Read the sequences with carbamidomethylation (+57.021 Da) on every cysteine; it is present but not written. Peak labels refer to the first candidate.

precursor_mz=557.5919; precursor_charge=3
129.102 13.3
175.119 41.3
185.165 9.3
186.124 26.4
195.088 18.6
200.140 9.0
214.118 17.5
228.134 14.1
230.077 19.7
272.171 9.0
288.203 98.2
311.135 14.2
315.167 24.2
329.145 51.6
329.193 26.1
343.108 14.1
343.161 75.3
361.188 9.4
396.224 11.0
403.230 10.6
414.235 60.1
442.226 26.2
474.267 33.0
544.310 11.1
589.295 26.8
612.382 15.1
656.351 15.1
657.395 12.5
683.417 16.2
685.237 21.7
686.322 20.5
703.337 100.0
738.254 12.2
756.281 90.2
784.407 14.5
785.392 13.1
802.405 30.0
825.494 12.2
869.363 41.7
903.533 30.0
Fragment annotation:
175.119: y1 +R
288.203: y2 +L
403.230: y3 +D
474.267: y4 +A
589.295: y5 +D
703.337: y6 +N
802.405: y7 +V
685.237: b6
756.281: b7 +A
869.363: b8 +L
186.124: VN-CO internal
214.118: VN internal
230.077: ND internal
329.145: VND internal
Sequences that fit:
  STHDDEALVNDADLR 0.99
Modified residues: none | Elemental formula: C67H107N21O29 | Calculated monoisotopic mass: 1669.7544 Da | Error: -0.3 ppm | Share of listed intensity explained: 55% | Bonds covered: 9 of 14 | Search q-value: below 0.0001 | Species: Frankia alni | Observed mass: 1669.754 Da

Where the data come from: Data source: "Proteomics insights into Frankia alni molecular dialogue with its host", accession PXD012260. The sample originates from Frankia alni ACN14a. Sample details: strain: ACN14a. The sample was digested using trypsin. For these measurements the instrument was Q Exactive.